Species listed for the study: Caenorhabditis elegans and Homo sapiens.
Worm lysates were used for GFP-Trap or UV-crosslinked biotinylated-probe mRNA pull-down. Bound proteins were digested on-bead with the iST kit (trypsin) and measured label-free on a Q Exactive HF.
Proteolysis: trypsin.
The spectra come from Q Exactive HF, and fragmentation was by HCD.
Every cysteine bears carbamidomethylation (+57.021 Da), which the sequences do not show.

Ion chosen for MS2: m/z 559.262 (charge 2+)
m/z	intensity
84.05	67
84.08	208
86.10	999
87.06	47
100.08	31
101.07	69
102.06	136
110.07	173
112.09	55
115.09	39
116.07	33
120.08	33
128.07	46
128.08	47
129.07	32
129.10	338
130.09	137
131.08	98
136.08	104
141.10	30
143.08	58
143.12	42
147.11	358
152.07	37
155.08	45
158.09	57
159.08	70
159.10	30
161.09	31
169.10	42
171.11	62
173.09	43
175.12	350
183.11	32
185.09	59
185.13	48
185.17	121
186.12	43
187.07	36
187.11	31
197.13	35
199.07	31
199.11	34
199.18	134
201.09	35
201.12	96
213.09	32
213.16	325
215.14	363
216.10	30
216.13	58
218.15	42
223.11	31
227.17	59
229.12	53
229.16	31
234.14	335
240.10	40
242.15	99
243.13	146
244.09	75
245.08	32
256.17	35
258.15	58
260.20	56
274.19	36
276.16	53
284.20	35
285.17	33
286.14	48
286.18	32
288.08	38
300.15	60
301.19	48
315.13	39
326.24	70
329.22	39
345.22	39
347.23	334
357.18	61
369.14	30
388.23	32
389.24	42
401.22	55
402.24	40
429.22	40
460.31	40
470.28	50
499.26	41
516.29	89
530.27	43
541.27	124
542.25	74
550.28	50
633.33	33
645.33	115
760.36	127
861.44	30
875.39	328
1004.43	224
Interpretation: IEDDEQNVR
How sure: 99%
Modifications: none; Theoretical neutral mass: 1116.5047 Da; Matched intensity: 36%; Backbone bonds with an ion: 8 of 8; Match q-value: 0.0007; Residues the ladder does not order: none
Assignments:
- y1, 175.12
- y2, 274.19
- y3, 388.23
- y4, 516.29
- y5, 645.33
- y6, 760.36
- y7, 875.39
- y8, 1004.43
- b2, 243.13
- y1-NH3, 158.09
- y4-NH3, 499.26
- a2, 215.14
- imm E-H2O, 84.05
- imm L/I, 86.10
- imm N, 87.06
- imm Q, 101.07
- imm E, 102.06
- imm R-NH3, 112.09